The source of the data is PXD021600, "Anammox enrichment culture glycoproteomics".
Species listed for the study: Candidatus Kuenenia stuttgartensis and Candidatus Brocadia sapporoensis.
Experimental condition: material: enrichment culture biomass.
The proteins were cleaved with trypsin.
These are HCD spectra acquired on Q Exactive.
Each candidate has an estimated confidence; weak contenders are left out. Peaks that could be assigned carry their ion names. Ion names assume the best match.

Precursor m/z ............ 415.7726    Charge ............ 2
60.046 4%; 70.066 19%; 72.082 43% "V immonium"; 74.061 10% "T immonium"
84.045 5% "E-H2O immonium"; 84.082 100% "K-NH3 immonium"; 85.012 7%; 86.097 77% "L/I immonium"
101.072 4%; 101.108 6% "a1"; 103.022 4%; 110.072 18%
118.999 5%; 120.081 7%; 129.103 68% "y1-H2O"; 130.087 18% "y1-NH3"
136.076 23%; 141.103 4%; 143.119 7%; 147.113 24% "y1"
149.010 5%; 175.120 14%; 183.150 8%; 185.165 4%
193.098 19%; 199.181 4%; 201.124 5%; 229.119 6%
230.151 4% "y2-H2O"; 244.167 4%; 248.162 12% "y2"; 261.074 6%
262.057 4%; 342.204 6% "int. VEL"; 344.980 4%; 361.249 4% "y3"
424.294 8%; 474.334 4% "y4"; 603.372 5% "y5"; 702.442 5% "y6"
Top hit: KVELLTK
Assignment confidence: 0.99
Modified residues: none; Elemental formula: C38H71N9O11; Backbone bonds with an ion: 6 of 6